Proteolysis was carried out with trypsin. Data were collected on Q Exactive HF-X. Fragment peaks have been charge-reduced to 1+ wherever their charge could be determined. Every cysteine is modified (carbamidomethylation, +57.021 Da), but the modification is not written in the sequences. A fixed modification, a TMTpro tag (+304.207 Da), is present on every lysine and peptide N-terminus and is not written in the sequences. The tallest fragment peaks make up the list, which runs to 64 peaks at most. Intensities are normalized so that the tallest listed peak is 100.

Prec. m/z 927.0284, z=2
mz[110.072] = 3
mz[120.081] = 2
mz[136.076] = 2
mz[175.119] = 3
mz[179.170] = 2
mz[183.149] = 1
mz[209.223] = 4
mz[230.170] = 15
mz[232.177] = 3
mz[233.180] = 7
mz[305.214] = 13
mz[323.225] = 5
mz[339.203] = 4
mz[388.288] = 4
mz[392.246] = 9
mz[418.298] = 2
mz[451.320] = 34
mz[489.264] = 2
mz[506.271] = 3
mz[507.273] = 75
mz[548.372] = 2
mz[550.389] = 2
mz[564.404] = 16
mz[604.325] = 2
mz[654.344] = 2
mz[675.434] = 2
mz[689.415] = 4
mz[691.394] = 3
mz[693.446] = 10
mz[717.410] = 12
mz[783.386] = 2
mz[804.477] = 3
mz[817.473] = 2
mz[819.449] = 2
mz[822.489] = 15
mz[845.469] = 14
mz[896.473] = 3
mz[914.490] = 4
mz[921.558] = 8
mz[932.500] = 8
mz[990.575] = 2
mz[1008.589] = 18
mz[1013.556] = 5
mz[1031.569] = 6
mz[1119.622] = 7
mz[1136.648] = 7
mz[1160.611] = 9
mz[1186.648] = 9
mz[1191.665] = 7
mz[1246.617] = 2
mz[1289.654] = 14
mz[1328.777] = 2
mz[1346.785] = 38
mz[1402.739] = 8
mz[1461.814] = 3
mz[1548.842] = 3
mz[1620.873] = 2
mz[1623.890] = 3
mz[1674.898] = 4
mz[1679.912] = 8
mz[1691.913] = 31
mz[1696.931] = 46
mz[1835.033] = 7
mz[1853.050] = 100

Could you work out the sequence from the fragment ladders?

The precursor has m/z 927.0284 and charge 2+, which gives a neutral mass of 1852.042 Da.

Start at 19.018 (water plus a proton) and follow the y series from the C-terminus:
y1 451.320: +432.302 = K(+304.21)
y2 564.404: +113.084 = L/I
y3 693.446: +129.042 = E
y4 822.489: +129.043 = E
y5 921.558: +99.069 = V
y6 1008.589: +87.031 = S
y7 1136.648: +128.059 = Q
y9 1346.785: +210.137 = possibly L/I + P (order not shown)
y10 1461.814: +115.029 = D
Delta (MH+ - last y): 391.24 = S with the terminal +304.21

Series: b; read from: N-terminus; start: a proton (1.007):
b1 392.246: +391.239 = S with the terminal +304.21
b2 507.273: +115.027 = D
b3 604.325: +97.052 = P
b4 717.410: +113.085 = L/I
b5 845.469: +128.059 = Q
b6 932.500: +87.031 = S
b7 1031.569: +99.069 = V
b8 1160.611: +129.042 = E
b9 1289.654: +129.043 = E
b10 1402.739: +113.085 = L/I
Difference between MH+ less water and the last b ion: 432.30 = K(+304.21)

Peptide matched to the spectrum: SDPLQSVEELK, computed mass 1852.044 Da. Telling L from I takes more than these masses.

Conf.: 99%
Explained peaks: tag ion at 305.214, int(PLQ) at 339.203, b1 at 392.246, y1 at 451.320, b2-H2O at 489.264, b2 at 507.273, y2 at 564.404, b3 at 604.325, int(PLQSVE) at 654.344, y3-H2O at 675.434, a4 at 689.415, y3 at 693.446, b4 at 717.410, y4-H2O at 804.477, a5 at 817.473, y4 at 822.489, b5 at 845.469, b6-H2O at 914.490, y5 at 921.558, b6 at 932.500, y6-H2O at 990.575, y6 at 1008.589, b7-H2O at 1013.556, b7 at 1031.569, y7-NH3 at 1119.622, y7 at 1136.648, b8 at 1160.611, b9 at 1289.654, y9-H2O at 1328.777, y9 at 1346.785, b10 at 1402.739, y10 at 1461.814, parent at 1853.050